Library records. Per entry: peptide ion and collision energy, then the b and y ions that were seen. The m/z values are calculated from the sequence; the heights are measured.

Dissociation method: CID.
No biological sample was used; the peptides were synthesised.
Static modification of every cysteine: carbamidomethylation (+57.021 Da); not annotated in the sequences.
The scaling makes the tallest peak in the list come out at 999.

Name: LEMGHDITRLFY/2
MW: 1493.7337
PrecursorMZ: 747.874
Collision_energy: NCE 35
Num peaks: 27
243.134 40 b2+
329.150 60 y2+
406.737 30 y6++
431.196 10 b4+
442.234 40 y3+
449.210 10 b8++
527.261 280 b9++
532.780 210 y8++
561.291 70 y9++
568.255 80 b5+
583.803 460 b10++
598.335 100 y4+
626.811 410 y10++
657.337 999 b11++
683.282 140 b6+
691.332 70 y11++
699.382 180 y5+
796.366 70 b7+
812.466 160 y6+
897.413 40 b8+
927.493 220 y7+
1053.515 70 b9+
1064.552 80 y8+
1121.574 90 y9+
1166.599 90 b10+
1252.614 60 y10+
1313.667 60 b11+

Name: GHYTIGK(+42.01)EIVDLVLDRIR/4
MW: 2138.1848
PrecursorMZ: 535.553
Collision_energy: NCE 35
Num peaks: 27
336.711 20 y5++
366.893 20 y9+++
386.245 200 y6++
400.208 390 b7++
404.587 80 y10+++
442.787 80 y7++
444.304 20 y3+
447.601 40 y11+++
459.199 30 b4+
464.730 200 b8++
500.301 160 y8++
504.303 90 y12+++
521.272 250 b9++
523.310 410 y13+++
549.835 480 y9++
570.806 50 b10++
572.283 80 b5+
606.377 380 y10++
628.320 20 b11++
629.304 30 b6+
649.042 20 y16+++
670.898 999 y11++
672.415 110 y5+
755.951 50 y12++
784.462 80 y13++
799.410 50 b7+
928.452 70 b8+

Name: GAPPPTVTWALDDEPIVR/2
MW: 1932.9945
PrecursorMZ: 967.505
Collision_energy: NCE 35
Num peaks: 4
613.367 20 y5+
854.949 30 y15++
903.475 999 y16++
1314.669 20 y11+

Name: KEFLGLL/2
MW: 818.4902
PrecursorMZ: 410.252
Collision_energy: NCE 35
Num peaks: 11
132.102 200 y1+
245.186 50 y2+
258.145 20 b2+
302.207 90 y3+
344.705 80 b6++
405.213 30 b3+
415.292 20 y4+
518.297 180 b4+
562.360 30 y5+
575.319 110 b5+
688.403 999 b6+

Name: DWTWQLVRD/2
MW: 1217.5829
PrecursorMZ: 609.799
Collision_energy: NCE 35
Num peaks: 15
290.146 529 y2+
302.114 190 b2+
389.214 270 y3+
403.161 160 b3+
459.246 70 y7++
502.298 300 y4+
543.280 999 b8++
552.285 150 y8++
589.241 70 b4+
630.357 350 y5+
717.299 100 b5+
816.436 360 y6+
830.383 240 b6+
917.484 519 y7+
929.452 549 b7+

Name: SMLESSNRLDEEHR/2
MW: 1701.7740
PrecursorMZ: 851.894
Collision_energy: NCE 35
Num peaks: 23
312.178 390 y2+
332.164 10 b3+
441.220 140 y3+
477.741 10 y7++
534.763 10 y8++
570.263 719 y4+
578.279 30 y9++
621.795 370 y10++
685.290 70 y5+
686.316 30 y11++
696.309 20 b12++
742.858 40 y12++
764.838 40 b13++
798.374 110 y6+
808.378 40 y13++
905.415 70 b8+
1018.499 40 b9+
1068.518 20 y8+
1133.526 999 b10+
1262.568 230 b11+
1391.611 579 b12+
1484.709 10 y12+
1528.670 250 b13+

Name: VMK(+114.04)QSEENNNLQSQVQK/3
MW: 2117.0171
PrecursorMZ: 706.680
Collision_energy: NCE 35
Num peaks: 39
231.116 60 b2+
275.171 150 y2+
359.198 110 y6++
374.240 190 y3+
409.197 10 b6++
415.740 80 y7++
473.254 330 b3+
473.719 60 b7++
502.298 250 y4+
529.783 150 y9++
530.740 30 b8++
586.805 320 y10++
587.761 170 b9++
589.330 999 y5+
601.313 160 b4+
644.783 390 b10++
651.326 350 y11++
688.345 589 b5+
701.325 10 b11++
717.389 869 y6+
759.363 220 y13++
765.354 450 b12++
808.870 150 b13++
817.387 260 b6+
823.392 170 y14++
830.473 390 y7+
872.900 210 b14++
922.434 260 b15++
944.516 869 y8+
946.430 170 b7+
986.463 899 b16++
1009.982 100 y16++
1058.559 50 y9+
1060.473 80 b8+
1172.602 20 y10+
1174.516 60 b9+
1288.559 20 b10+
1401.643 40 b11+
1529.701 20 b12+

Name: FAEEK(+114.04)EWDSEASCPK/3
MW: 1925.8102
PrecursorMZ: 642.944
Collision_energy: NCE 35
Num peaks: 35
219.113 180 b2+
244.166 80 y2+
281.636 10 y5++
346.158 20 y6++
348.155 70 b3+
389.674 130 y7++
404.196 120 y3+
424.693 50 b6++
447.187 10 y8++
477.198 150 b4+
491.228 390 y4+
517.733 230 b7++
540.227 160 y9++
562.265 719 y5+
575.246 380 b8++
604.748 90 y10++
618.762 240 b9++
683.283 220 b10++
691.308 280 y6+
718.802 160 b11++
719.336 200 b5+
725.817 300 y11++
762.318 150 b12++
778.340 460 y7+
790.338 300 y12++
842.333 120 b13++
848.378 260 b6+
854.860 999 y13++
890.860 210 b14++
893.367 240 y8+
1034.458 90 b7+
1079.446 40 y9+
1149.485 50 b8+
1208.489 10 y10+
1236.517 20 b9+

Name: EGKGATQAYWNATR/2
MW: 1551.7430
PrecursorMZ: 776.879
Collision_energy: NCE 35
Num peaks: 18
347.204 182 y3+
443.225 182 b5+
461.247 454 y4+
544.273 91 b6+
619.799 91 y11++
647.326 818 y5+
672.331 91 b7+
683.847 908 y12++
712.357 818 y13++
743.368 91 b8+
810.389 908 y6+
881.426 999 y7+
906.432 182 b9+
1009.485 726 y8+
1092.511 182 b10+
1110.533 908 y9+
1181.570 272 y10+
1238.591 999 y11+

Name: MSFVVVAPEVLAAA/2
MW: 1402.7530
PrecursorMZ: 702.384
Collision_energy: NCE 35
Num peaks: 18
345.213 26 y4+
366.148 26 b3+
465.217 105 b4+
564.285 197 b5+
573.324 39 y6+
663.353 999 b6+
670.377 868 y7+
734.391 697 b7+
741.414 973 y8+
831.443 26 b8+
840.483 171 y9+
939.551 145 y10+
960.486 26 b9+
1038.619 13 y11+
1059.554 66 b10+
1172.638 66 b11+
1185.688 26 y12+
1243.676 79 b12+

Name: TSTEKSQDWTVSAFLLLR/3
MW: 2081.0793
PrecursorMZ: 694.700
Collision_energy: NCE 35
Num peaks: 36
288.203 320 y2+
290.135 10 b3+
331.223 20 y5++
401.287 360 y3+
419.177 40 b4+
439.199 10 b8++
459.792 40 y8++
510.316 30 y9++
514.371 320 y4+
532.238 150 b9++
547.272 80 b5+
582.762 190 b10++
603.356 60 y10++
632.296 370 b11++
634.304 70 b6+
661.440 889 y5+
675.812 509 b12++
711.331 130 b13++
732.477 390 y6+
762.363 60 b7+
768.414 30 y13++
784.865 300 b14++
819.509 999 y7+
832.462 220 y14++
841.407 420 b15++
877.390 70 b8+
896.983 40 y15++
897.949 639 b16++
918.577 280 y8+
947.507 140 y16++
954.491 250 b17++
991.023 20 y17++
1019.625 110 y9+
1063.469 80 b9+
1164.517 80 b10+
1263.585 30 b11+

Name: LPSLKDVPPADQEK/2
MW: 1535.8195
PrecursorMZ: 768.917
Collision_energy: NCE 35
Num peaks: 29
276.155 10 y2+
298.176 60 b3+
404.214 100 y3+
411.260 50 b4+
519.241 40 y4+
539.355 90 b5+
563.791 160 y10++
567.314 30 b11++
590.278 30 y5+
620.333 40 y11++
631.343 10 b12++
654.382 200 b6+
663.849 250 y12++
687.331 80 y6+
695.864 60 b13++
712.375 230 y13++
753.451 619 b7+
784.384 999 y7+
850.503 30 b8+
883.452 250 y8+
947.556 10 b9+
998.479 350 y9+
1018.593 50 b10+
1126.574 140 y10+
1133.620 180 b11+
1239.658 40 y11+
1261.679 20 b12+
1326.690 50 y12+
1390.721 60 b13+